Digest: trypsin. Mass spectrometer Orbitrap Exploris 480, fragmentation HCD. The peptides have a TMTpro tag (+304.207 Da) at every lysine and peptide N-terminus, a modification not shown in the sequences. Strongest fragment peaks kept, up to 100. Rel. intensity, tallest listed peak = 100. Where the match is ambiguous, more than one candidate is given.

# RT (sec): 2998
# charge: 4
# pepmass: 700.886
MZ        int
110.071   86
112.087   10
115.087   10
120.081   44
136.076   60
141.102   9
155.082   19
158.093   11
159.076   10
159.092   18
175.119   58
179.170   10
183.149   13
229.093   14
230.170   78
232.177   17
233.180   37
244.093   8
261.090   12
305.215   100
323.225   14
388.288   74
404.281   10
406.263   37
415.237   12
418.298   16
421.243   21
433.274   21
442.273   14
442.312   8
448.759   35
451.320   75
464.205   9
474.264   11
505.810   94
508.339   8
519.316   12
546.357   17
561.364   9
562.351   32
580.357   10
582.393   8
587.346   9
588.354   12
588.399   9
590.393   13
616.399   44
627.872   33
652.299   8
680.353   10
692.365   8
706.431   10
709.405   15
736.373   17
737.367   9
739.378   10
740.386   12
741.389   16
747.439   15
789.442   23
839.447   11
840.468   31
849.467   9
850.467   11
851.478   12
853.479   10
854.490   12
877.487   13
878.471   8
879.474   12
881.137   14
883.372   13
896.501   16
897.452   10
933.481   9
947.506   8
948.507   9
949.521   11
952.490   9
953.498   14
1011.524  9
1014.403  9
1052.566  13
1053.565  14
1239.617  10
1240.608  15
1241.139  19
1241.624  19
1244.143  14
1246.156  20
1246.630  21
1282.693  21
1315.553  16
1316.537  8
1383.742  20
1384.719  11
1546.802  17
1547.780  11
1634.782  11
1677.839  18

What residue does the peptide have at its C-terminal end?
Lysine [K].

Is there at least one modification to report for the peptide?
No, there is none to report.

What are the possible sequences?
- KGTDIMYTGTLDCWRK 99%

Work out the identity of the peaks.
intact tag = 305.22; b4^2+ = 505.81; y1 = 451.32; imm Y = 136.08; y4^2+ = 448.76; b6^2+ = 627.87; b5^2+ = 562.35; y8 = 1282.69; y9 = 1383.74; imm W = 159.09; y11 = 1677.84; y10 = 1546.80; b7^2+ = 709.41; y2-NH3 = 590.39; imm R-NH3 = 112.09

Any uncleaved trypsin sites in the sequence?
Missed sites: 2, after K1 and R15.

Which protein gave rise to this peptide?
ADP/ATP translocase 2 (SLC25A5, P05141), residues 245 to 260.

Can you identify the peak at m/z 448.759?
m/z 448.759, ion y4^2+, the last 4 residues (CWRK), charge 2+.

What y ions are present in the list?
y1, y4, y8, y9, y10 and y11.